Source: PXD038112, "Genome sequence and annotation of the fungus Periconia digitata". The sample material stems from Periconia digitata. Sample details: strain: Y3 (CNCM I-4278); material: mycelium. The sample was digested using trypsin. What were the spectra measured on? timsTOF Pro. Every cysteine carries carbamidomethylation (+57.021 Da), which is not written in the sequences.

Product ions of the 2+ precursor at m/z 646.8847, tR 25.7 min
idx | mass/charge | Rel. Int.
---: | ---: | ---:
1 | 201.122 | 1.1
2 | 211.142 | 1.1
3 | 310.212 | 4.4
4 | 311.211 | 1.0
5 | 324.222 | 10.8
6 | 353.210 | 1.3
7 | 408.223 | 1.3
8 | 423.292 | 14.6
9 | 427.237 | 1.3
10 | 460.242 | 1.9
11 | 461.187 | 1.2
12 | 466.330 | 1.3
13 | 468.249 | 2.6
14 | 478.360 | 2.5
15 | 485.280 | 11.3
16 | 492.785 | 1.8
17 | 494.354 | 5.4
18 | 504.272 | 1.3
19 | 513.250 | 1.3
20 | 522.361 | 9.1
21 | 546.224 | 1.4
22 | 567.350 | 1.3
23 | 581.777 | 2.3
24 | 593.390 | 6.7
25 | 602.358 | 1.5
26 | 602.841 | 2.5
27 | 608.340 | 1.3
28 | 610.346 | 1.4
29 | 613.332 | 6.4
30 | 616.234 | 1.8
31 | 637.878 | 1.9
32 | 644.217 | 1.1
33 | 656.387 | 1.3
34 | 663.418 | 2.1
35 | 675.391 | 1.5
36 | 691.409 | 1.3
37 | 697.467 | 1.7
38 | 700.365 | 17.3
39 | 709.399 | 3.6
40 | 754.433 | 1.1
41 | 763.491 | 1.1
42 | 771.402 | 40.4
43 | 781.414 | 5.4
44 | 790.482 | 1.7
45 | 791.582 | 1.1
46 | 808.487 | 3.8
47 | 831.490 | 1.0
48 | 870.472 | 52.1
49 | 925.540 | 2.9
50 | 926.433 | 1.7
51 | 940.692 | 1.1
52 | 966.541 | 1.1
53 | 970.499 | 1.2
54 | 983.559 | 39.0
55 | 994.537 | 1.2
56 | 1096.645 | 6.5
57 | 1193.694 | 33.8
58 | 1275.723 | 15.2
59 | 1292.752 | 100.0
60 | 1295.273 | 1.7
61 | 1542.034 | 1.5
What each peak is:
485.280 → y4
613.332 → y5
700.365 → y6
771.402 → y7
870.472 → y8
983.559 → y9
1096.645 → y10
1193.694 → y11
310.212 → b3
423.292 → b4
522.361 → b5
593.390 → b6
808.487 → b8
468.249 → y4-NH3
966.541 → y9-NH3
790.482 → b8-H2O
637.878 → p-H2O++
1292.752 → p
211.142 → internal PI
Peptide call: VPILVASQPNVR
Assignment confidence: near certain
Mods: none | Molecular formula: C58H101N17O16 | Theoretical neutral mass: 1291.7612 Da | Mass error: -4.9 ppm | Matched intensity: 79% | Backbone bonds with an ion: 8 of 11 | Neutral mass: 1291.755 Da | Cleavage: one end was not made by the enzyme | Stretches of unproven order: P9-R12